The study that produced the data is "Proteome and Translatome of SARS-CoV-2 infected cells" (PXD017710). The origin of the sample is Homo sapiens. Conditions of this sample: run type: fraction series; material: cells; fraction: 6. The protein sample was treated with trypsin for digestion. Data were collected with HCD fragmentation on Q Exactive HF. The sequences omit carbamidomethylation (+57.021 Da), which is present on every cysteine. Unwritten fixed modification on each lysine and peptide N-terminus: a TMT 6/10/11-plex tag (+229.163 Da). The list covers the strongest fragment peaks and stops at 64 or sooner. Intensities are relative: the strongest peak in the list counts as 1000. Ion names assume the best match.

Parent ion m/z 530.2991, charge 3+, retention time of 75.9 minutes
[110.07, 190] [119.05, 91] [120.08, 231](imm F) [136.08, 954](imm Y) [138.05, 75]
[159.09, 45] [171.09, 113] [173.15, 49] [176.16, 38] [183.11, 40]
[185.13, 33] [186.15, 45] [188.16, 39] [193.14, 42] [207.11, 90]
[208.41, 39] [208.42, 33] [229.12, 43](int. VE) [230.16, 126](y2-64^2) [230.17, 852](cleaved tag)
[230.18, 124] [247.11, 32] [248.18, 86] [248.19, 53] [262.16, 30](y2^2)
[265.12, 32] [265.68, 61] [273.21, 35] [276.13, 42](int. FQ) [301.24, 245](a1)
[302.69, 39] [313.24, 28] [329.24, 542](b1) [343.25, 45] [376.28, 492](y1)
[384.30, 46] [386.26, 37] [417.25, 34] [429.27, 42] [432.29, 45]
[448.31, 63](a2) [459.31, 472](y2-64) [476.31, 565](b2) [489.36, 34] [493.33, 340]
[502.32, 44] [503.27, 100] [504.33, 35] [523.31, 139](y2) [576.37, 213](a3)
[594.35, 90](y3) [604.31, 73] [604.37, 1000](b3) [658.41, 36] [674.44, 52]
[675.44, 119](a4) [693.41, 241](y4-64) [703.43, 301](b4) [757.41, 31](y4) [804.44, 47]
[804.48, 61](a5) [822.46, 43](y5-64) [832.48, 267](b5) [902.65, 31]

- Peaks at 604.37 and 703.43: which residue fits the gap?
  It works out to 99.06, which fits valine (V) (residue mass 99.07).

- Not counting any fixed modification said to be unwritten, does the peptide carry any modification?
  Yes, as follows: oxidation on M8.

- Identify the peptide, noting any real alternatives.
  VFQVEYAM(ox)K
Estimated confidence: 99%
Close rivals: n/a

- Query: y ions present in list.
  y1, y2, y3 and y4.